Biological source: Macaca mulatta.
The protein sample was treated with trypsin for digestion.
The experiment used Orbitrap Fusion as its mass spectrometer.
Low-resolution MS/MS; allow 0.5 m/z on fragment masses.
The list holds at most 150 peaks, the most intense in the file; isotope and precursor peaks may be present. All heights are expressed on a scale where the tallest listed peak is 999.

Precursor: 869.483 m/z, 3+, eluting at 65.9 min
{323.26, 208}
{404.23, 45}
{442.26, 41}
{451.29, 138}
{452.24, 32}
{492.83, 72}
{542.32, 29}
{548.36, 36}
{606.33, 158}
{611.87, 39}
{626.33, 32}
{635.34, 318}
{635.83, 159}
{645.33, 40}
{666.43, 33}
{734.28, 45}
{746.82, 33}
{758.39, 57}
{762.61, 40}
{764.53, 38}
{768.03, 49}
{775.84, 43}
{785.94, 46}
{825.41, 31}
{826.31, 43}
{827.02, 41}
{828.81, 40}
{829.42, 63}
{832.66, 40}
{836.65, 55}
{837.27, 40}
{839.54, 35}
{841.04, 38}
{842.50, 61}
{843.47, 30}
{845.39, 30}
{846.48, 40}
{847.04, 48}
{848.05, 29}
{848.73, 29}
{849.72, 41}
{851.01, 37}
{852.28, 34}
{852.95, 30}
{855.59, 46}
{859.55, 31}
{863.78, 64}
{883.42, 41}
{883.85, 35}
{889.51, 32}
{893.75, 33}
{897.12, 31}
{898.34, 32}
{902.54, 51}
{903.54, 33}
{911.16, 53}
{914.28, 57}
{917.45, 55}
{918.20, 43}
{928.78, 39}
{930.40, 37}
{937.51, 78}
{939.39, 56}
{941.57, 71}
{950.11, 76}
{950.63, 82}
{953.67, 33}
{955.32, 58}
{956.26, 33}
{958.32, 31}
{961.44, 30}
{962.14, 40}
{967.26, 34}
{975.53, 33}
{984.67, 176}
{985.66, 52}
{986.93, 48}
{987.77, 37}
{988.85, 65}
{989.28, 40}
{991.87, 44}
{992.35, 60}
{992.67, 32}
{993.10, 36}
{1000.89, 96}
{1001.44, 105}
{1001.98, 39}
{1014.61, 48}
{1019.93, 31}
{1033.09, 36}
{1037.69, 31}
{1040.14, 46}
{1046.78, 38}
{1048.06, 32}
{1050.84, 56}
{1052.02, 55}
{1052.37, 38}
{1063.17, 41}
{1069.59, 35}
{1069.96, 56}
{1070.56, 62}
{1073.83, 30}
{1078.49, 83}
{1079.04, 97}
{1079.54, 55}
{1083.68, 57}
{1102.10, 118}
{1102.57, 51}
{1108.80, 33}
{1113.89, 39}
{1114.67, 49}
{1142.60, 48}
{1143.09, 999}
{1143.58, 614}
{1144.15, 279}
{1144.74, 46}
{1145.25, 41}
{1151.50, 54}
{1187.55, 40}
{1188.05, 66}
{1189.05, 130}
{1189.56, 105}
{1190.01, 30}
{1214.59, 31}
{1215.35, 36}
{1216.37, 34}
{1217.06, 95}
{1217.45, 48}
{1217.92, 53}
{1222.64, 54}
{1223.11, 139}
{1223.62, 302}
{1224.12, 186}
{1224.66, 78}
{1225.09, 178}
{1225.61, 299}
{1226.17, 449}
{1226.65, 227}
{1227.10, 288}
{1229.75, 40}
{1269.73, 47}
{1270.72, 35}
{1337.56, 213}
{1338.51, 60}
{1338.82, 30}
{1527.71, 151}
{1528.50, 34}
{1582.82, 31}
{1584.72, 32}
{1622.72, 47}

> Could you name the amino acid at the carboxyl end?
Lysine, i.e. K.

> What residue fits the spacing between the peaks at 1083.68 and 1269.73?
The spacing of 186.05 matches tryptophan (W), whose residue mass is 186.08.

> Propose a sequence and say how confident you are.
#1 (tmtpro)-VSDQESSNADWVTK(tmtpro)K(tmtpro)	near certain, 99%

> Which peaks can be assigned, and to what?
451.29 y1, 984.67 y3, 1083.68 y4, 1269.73 y5, 635.34 y5(2+), 1001.44 y12(2+), 1102.10 y14(2+), 404.23 b1, 606.33 b3, 950.63 b6, 1151.50 b8, 1222.64 b9, 1337.56 b10, 1622.72 b12, 1079.04 b14(2+), 452.24 y1 M+1, 985.66 y3 M+1, 1270.72 y5 M+1, 1338.51 b10 M+1

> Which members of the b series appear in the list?
b1, b3, b6, b8, b9, b10, b12 and b14.

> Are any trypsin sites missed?
missed=1; after K14.

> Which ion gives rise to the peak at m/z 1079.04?
You are looking at b14(2+) at m/z 1079.04, which corresponds to the first 14 residues (VSDQESSNADWVTK), charge 2+.